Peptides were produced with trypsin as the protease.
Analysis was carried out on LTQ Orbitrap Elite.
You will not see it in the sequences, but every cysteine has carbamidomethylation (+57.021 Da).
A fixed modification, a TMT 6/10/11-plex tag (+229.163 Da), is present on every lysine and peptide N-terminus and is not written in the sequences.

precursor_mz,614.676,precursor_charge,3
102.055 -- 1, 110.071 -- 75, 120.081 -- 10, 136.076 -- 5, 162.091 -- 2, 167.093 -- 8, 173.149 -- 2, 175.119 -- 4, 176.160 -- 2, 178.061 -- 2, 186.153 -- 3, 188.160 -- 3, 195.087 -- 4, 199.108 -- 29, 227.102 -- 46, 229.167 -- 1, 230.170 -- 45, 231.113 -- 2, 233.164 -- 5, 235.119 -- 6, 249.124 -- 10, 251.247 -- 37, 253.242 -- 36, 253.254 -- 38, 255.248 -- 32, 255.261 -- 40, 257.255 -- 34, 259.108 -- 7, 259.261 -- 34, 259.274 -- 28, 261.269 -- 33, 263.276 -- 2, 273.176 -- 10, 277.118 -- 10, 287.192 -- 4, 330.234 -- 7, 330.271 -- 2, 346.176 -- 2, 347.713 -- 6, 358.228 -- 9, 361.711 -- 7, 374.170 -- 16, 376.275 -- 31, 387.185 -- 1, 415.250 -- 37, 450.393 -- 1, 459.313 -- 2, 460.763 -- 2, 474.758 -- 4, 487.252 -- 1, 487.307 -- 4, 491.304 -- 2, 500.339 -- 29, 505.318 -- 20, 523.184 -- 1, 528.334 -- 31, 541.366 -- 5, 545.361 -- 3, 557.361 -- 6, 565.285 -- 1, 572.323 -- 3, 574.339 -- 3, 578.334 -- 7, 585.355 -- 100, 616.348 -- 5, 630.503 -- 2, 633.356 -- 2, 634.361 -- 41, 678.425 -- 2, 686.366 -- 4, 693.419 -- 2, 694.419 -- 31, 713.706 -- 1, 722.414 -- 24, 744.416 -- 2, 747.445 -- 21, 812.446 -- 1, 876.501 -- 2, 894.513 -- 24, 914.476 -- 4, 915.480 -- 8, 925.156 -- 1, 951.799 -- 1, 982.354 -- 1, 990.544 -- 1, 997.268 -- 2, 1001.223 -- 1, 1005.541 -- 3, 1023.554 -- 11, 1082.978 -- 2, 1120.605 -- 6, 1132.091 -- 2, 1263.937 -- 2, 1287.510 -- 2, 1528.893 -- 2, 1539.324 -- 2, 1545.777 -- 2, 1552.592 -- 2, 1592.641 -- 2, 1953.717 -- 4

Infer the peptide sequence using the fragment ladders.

With a charge of 3+, the precursor at m/z 614.676 amounts to 1841.006 Da as a neutral molecule.

y ladder (C-terminus first), start = water + proton (19.018):
y1 376.275: +357.257 = K(+229.16)
y2 505.318: +129.043 = E
y3 634.361: +129.043 = E
y4 747.445: +113.084 = L/I
y5 894.513: +147.068 = F
y6 1023.554: +129.041 = E
y7 1120.605: +97.051 = P
Subtracting the last y ion from MH+: 721.41 = an unresolved gap

b ladder, starting at 1.007 for a proton, read from the N-terminus:
b1 287.192: +286.185 = G with the terminal +229.16
b2 358.228: +71.036 = A
b3 415.250: +57.022 = G
b4 528.334: +113.084 = L/I
b5 585.355: +57.021 = G
b6 722.414: +137.059 = H

Peptide matched to the spectrum: GAGIGHPEFIEEK, computed mass 1841.009 Da. Telling L from I takes more than these masses.

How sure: 99%
Ions assigned: 102.055: E immonium, 110.071: H immonium, 120.081: F immonium, 167.093: GH-28 internal, 195.087: GH internal, 199.108: PE-28 internal, 227.102: PE internal, 230.170: intact tag, 235.119: HP internal, 249.124: EF-28 internal, 259.108: EF-18 internal, 277.118: EF internal, 287.192: b1, 330.234: a2, 358.228: b2, 361.711: b6^2, 374.170: PEF internal, 376.275: y1, 415.250: b3, 474.758: b8^2, 487.252: PEFI internal, 487.307: y2-18, 500.339: a4, 505.318: y2, 528.334: b4, 557.361: a5, 585.355: b5, 616.348: y3-18, 634.361: y3, 694.419: a6, 722.414: b6, 747.445: y4, 876.501: y5-18, 894.513: y5, 1005.541: y6-18, 1023.554: y6, 1120.605: y7